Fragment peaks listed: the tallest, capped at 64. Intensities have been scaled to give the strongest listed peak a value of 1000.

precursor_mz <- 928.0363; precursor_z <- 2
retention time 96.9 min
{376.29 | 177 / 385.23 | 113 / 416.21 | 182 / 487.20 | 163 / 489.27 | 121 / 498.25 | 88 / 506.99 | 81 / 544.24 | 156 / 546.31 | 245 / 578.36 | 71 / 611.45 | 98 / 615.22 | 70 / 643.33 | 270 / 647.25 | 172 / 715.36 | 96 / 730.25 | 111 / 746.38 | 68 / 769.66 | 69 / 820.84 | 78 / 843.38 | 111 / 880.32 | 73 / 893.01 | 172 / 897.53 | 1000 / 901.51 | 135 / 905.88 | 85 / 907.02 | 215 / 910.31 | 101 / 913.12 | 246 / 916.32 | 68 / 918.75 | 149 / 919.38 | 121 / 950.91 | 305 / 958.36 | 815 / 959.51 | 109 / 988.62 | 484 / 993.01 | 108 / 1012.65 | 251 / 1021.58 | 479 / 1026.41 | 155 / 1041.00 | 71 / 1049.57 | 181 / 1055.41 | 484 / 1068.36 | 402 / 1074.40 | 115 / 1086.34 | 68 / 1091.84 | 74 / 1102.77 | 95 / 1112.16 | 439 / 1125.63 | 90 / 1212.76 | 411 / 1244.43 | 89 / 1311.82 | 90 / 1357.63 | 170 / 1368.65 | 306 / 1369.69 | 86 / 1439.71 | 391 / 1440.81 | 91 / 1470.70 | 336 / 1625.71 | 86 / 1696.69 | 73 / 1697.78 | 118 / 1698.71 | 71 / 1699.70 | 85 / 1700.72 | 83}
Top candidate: [+229.1629]-WAGVSLDQSALLPLR [high]
Molecular formula: C82[13C]4H140N21[15N]O23; Mass error: +0.8 ppm; Backbone bonds with an ion: 11 of 14; Protein match: Adenylate cyclase type 9 (Adcy9, P51830); Position in protein: 702-716; Species: Mus musculus; Observed mass: 1854.058 Da; Order not fixed by the main ion series: S9-A10, P13-R15
Fragment matches:
{376.29 | 177 y7-18(2+) / 385.23 | 113 y3 / 416.21 | 182 b1 / 487.20 | 163 b2 / 489.27 | 121 unknown / 498.25 | 88 y4 / 506.99 | 81 y9(2+) / 544.24 | 156 b3 / 546.31 | 245 unknown / 578.36 | 71 unknown / 611.45 | 98 y5 / 615.22 | 70 a4 / 643.33 | 270 b4 / 647.25 | 172 unknown / 715.36 | 96 unknown / 730.25 | 111 b5 / 746.38 | 68 unknown / 769.66 | 69 unknown / 820.84 | 78 unknown / 843.38 | 111 b6 / 880.32 | 73 y8-17 / 893.01 | 172 unknown / 897.53 | 1000 y8 / 901.51 | 135 unknown / 905.88 | 85 unknown / 907.02 | 215 unknown / 910.31 | 101 unknown / 913.12 | 246 unknown / 916.32 | 68 unknown / 918.75 | 149 unknown / 919.38 | 121 unknown / 950.91 | 305 unknown / 958.36 | 815 b7 / 959.51 | 109 b7 M+1 / 988.62 | 484 unknown / 993.01 | 108 unknown / 1012.65 | 251 y9 / 1021.58 | 479 unknown / 1026.41 | 155 unknown / 1041.00 | 71 unknown / 1049.57 | 181 unknown / 1055.41 | 484 unknown / 1068.36 | 402 unknown / 1074.40 | 115 unknown / 1086.34 | 68 b8 / 1091.84 | 74 unknown / 1102.77 | 95 unknown / 1112.16 | 439 unknown / 1125.63 | 90 y10 / 1212.76 | 411 y11 / 1244.43 | 89 unknown / 1311.82 | 90 y12 / 1357.63 | 170 b11 / 1368.65 | 306 y13 / 1369.69 | 86 y13 M+1 / 1439.71 | 391 y14 / 1440.81 | 91 y14 M+1 / 1470.70 | 336 b12 / 1625.71 | 86 unknown / 1696.69 | 73 unknown / 1697.78 | 118 unknown / 1698.71 | 71 unknown / 1699.70 | 85 unknown / 1700.72 | 83 unknown}

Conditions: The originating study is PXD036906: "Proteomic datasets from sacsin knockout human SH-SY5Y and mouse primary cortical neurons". The biological material was derived from Mus musculus. Enzymatic digestion was performed using trypsin. Fragmentation by CID. Fragment tolerance: 0.5 m/z.